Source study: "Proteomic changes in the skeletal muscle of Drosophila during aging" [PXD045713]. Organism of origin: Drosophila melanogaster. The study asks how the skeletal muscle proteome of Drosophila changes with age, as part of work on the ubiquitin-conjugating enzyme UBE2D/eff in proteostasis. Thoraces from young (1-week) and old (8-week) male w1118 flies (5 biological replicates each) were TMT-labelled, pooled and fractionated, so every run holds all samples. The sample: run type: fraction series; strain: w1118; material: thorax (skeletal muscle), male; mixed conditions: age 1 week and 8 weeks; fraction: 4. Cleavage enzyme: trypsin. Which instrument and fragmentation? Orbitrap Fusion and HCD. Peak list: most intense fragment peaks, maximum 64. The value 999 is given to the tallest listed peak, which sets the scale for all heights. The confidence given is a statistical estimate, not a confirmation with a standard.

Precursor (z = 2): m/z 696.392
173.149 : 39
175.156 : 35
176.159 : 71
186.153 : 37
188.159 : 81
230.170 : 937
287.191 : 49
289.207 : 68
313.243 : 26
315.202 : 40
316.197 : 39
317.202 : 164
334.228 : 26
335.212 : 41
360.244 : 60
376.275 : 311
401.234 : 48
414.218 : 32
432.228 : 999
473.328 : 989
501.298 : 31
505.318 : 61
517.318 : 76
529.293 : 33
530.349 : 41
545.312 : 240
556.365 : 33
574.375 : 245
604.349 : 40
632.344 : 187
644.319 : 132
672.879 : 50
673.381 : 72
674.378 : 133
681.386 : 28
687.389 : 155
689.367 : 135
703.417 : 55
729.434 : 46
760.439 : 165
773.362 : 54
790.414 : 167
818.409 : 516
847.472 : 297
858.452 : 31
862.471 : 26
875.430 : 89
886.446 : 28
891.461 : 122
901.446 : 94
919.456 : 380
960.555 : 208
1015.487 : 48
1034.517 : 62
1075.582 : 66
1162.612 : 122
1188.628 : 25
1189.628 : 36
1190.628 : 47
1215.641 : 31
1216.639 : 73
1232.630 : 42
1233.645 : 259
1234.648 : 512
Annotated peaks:
y1: 376.275
y2: 473.328
y3: 574.375
y4: 703.417
y5: 760.439
y6: 847.472
y7: 960.555
y8: 1075.582
b1: 317.202
b2: 432.228
b3: 545.312
b4: 632.344
b5: 689.367
b6: 818.409
b7: 919.456
y3-H2O: 556.365
y8-H2O++: 529.293
b2-H2O: 414.218
b7-H2O: 901.446
a1: 289.207
a3: 517.318
a4: 604.349
a6: 790.414
a7: 891.461
precursor-H2O++: 687.389
cleaved tag: 230.170
Call: [TMT6plex]-SDISGETPK[TMT6plex], probability 0.99
PTMs: a TMT 6/10/11-plex tag on the N-terminus and a TMT 6/10/11-plex tag on K9
Chemical formula: C54[13C]8H104N12[15N]2O21
Explained intensity: 72%
Stretches of unproven order: none